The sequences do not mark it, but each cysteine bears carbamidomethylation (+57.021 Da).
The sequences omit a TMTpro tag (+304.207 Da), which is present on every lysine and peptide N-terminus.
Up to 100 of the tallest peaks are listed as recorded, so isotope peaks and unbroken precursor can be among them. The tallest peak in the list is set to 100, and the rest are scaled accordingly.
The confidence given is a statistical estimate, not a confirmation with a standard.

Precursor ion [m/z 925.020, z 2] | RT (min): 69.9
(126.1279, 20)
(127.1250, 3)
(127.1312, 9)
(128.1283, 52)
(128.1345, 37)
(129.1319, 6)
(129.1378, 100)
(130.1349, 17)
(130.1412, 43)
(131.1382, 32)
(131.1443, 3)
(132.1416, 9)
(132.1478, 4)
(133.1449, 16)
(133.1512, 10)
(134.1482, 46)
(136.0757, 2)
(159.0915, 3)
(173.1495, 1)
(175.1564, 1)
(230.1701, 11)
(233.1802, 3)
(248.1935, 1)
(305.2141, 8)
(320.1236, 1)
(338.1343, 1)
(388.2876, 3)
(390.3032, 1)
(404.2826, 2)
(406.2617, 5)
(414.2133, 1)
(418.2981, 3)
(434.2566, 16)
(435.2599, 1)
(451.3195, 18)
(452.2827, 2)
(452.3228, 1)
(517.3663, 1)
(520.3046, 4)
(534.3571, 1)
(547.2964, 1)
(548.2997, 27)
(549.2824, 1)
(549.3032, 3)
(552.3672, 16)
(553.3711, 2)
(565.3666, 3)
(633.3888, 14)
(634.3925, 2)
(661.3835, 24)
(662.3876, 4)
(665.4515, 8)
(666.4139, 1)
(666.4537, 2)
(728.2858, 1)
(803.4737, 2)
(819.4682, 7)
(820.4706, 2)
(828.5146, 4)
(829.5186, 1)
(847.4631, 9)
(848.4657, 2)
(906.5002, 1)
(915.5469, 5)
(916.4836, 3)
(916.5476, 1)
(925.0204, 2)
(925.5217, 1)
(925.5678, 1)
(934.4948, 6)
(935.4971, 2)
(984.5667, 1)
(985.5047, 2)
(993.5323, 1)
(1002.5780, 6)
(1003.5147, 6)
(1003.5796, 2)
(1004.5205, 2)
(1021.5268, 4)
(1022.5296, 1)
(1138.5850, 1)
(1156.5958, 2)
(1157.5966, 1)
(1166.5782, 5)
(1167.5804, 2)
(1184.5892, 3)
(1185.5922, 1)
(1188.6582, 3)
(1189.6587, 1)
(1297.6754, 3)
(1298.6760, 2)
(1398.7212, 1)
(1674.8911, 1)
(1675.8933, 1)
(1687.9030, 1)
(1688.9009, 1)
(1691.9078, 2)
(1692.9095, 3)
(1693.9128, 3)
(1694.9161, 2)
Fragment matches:
451.32 → y1 +K
552.37 → y2 +T
665.45 → y3 +L
828.51 → y4 +Y
915.55 → y5 +S
1002.58 → y6 +S
1188.66 → y7 +W
434.26 → b1 +E
548.30 → b2 +N
661.38 → b3 +L
847.46 → b4 +W
934.49 → b5 +S
1021.53 → b6 +S
1184.59 → b7 +Y
1297.68 → b8 +L
1398.72 → b9 +T
534.36 → y2-18
984.57 → y6-18
916.48 → b5-18
1003.51 → b6-18
1166.58 → b7-18
406.26 → a1
520.30 → a2
633.39 → a3
819.47 → a4
906.50 → a5
993.53 → a6
1156.60 → a7
925.02 → prec^2
320.12 → int. SSY-18
338.13 → int. SSY
414.21 → int. NLW
136.08 → imm(Y)
159.09 → imm(W)
305.21 → cleaved tag
126.13 → reporter ion
127.13 → reporter ion
127.13 → reporter ion
128.13 → reporter ion
128.13 → reporter ion
129.13 → reporter ion
129.14 → reporter ion
130.13 → reporter ion
130.14 → reporter ion
131.14 → reporter ion
131.14 → reporter ion
132.14 → reporter ion
132.15 → reporter ion
133.14 → reporter ion
133.15 → reporter ion
134.15 → reporter ion
435.26 → b1 iso1
452.32 → y1 iso1
549.30 → b2 iso1
553.37 → y2 iso1
634.39 → a3 iso1
662.39 → b3 iso1
666.45 → y3 iso1
820.47 → a4 iso1
829.52 → y4 iso1
848.47 → b4 iso1
916.55 → y5 iso1
925.52 → prec^2 iso1
935.50 → b5 iso1
1003.58 → y6 iso1
1004.52 → b6-18 iso1
1022.53 → b6 iso1
1157.60 → a7 iso1
1167.58 → b7-18 iso1
1185.59 → b7 iso1
1189.66 → y7 iso1
1298.68 → b8 iso1
Putative peptide: ENLWSSYLTK (prob. 99%)
PTMs: only the fixed ones
Monoisotopic mass: 1848.0278 Da
Matched intensity: 92%
Species: Rattus norvegicus
Neutral mass: 1848.025 Da

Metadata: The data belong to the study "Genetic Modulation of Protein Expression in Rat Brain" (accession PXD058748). organism=Rattus norvegicus. Experimental condition: material: whole brain. The peptides result from digestion with trypsin. Acquired on Orbitrap Fusion with HCD.